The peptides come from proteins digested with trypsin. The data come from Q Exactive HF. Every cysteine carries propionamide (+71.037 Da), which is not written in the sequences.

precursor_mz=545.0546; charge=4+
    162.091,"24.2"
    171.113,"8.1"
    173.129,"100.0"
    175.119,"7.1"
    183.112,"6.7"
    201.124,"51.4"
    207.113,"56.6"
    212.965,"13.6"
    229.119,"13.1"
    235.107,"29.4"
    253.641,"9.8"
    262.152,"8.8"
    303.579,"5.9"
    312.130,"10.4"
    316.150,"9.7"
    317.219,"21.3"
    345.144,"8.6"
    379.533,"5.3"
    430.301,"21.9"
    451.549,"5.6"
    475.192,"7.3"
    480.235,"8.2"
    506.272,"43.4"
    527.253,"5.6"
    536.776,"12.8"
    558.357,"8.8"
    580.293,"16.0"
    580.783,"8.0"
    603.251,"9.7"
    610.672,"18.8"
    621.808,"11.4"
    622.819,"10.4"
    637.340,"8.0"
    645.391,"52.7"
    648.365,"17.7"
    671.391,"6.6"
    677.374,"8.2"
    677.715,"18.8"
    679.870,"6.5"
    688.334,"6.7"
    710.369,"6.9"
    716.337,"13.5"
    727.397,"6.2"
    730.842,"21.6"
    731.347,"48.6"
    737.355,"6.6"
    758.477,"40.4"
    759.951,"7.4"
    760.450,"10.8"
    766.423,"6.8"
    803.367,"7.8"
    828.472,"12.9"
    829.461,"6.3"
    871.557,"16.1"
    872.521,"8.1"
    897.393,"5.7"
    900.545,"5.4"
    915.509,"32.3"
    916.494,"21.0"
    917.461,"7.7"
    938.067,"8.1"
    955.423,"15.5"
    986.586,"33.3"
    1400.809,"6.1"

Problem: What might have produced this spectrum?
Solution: FSISSHYQLKDILSQLGIK 0.99

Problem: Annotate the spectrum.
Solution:
- a2+, 207.11
- b2+, 235.11
- SSH internal, 312.13
- y3+, 317.22
- y4+, 430.30
- SSHY internal, 475.19
- y5+, 558.36
- y16+++, 610.67
- y6+, 645.39
- y17+++, 648.37
- y18+++, 677.37
- b18+++, 677.72
- b12++, 710.37
- y7+, 758.48
- y13++, 759.95
- y13++ isotope, 760.45
- y14++, 828.47
- y8+, 871.56
- y16++, 915.51
- y9+, 986.59

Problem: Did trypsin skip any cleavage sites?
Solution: n = 1; after K10.